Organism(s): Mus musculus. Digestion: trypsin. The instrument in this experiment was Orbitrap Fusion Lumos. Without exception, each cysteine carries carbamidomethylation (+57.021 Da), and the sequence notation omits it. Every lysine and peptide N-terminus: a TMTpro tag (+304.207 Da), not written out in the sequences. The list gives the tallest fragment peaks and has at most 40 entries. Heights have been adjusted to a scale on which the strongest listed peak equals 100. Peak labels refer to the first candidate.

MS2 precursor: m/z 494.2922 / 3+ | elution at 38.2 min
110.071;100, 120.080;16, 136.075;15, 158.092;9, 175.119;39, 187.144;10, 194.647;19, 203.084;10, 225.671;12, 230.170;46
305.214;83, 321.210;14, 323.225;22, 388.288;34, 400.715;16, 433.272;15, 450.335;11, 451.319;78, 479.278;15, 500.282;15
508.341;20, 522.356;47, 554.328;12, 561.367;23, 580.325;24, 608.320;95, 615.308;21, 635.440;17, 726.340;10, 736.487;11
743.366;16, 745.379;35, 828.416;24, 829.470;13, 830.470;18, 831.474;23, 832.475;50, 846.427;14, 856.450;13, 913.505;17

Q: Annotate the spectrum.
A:
- y1, 451.319
- y2, 522.356
- y3, 635.440
- y4, 736.487
- b2, 479.278
- b3, 608.320
- b4, 745.379
- b5, 846.427
- b5-H2O, 828.416
- a3, 580.325
- imm. H, 110.071
- tag ion, 305.214

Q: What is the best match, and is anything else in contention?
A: {"SSEHTLAK": 0.99}

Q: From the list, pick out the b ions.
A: b2, b3, b4 and b5.

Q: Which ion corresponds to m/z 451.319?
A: m/z 451.319: y1, the last residue (K), charge 1+.

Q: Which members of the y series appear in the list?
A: y1, y2, y3 and y4.